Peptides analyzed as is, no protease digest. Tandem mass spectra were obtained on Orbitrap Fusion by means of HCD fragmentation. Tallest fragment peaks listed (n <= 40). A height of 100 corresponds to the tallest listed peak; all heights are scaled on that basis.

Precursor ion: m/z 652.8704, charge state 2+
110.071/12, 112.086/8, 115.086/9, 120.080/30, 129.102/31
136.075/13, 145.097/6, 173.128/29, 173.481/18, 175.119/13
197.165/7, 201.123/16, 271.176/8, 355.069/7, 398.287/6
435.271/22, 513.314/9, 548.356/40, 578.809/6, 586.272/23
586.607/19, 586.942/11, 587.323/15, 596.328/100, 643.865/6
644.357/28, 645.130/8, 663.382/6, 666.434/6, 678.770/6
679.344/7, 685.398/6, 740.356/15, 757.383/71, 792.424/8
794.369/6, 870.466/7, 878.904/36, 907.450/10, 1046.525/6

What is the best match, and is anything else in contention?
1. KLRDEDLFRL (prob. 99%)

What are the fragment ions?
b6 (757.383); y4 (548.356); imm F (120.080); prec-NH3++ (644.357); y3 (435.271); b6-NH3 (740.356); b9++ (587.323); y7 (907.450); b4 (513.314); imm R-NH3 (112.086); y6 (792.424); y2-NH3 (271.176); b7 (870.466); y8-NH3 (1046.525); y5 (663.382); b9-NH3++ (578.809); prec-H2O++ (643.865); b3 (398.287)

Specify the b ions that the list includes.
b3, b4, b6, b7 and b9.

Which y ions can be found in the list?
y3, y4, y5, y6 and y7.

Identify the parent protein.
Testis-expressed protein 30 (TEX30, Q5JUR7), residues 142 to 151.